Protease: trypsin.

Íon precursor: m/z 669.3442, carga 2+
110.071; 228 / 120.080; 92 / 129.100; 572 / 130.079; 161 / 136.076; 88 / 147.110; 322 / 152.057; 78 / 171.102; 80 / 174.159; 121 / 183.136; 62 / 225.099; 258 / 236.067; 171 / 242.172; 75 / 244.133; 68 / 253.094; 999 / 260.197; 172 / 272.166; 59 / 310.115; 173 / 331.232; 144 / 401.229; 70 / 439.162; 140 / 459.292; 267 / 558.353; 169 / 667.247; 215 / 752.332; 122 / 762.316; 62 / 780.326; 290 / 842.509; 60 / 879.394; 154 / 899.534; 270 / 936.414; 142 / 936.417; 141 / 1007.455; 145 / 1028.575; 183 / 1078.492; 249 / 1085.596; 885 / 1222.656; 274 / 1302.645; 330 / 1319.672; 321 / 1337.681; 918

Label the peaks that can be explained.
[(147.110, "y1 +K"), (260.197, "y2 +L"), (331.232, "y3 +A"), (459.292, "y5 +GA"), (842.509, "y9"), (899.534, "y10 +G"), (1028.575, "y11 +E"), (1085.596, "y12 +G"), (1222.656, "y13 +H"), (253.094, "b2 +DH"), (310.115, "b3 +G"), (439.162, "b4 +E"), (667.247, "b7 +GGN"), (780.326, "b8 +I"), (879.394, "b9 +V"), (936.417, "b10 +G"), (1007.455, "b11 +A"), (1078.492, "b12 +A"), (762.316, "b8-H2O"), (225.099, "a2"), (752.332, "a8"), (1337.681, "prec"), (110.071, "imm(H)")]

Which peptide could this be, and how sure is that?
- DHGEGGNIVGAALK	99%

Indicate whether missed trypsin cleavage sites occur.
No missed sites.

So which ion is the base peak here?
The peak at m/z 253.094 is the ion b2, which here means the first 2 residues (DH), charge 1+.